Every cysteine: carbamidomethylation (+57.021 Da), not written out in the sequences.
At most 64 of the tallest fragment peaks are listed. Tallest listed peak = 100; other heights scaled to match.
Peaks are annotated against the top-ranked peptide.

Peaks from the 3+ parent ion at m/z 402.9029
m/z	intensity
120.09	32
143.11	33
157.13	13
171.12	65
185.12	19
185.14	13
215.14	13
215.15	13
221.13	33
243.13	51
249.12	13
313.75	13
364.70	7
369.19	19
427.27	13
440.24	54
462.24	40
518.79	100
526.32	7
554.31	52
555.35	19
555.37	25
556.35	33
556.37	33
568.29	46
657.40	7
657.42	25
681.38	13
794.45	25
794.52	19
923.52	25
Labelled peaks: 369.19 (y3), 440.24 (y4), 568.29 (y5), 681.38 (y6), 794.45 (y7), 923.52 (y8), 462.24 (y8^2+), 518.79 (y9^2+), 554.31 (y10^2+), 171.12 (b2), 526.32 (b5), 143.11 (a2), 243.13 (int. LE)
Sequences that fit:
1. VALELLQAGHR: almost certain
Theoretical neutral mass: 1205.6881 Da; Cleavages seen: 8 of 10; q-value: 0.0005; Order not shown by the fragments: G9-R11

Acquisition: This sample is of Vitis vinifera origin. Recorded for this sample: material: leaf apoplastic fluid; extract: apoplastic proteins, methanol/ammonium acetate precipitated, in-gel trypsin digest. The protease here was trypsin. Instrument = TripleTOF 6600.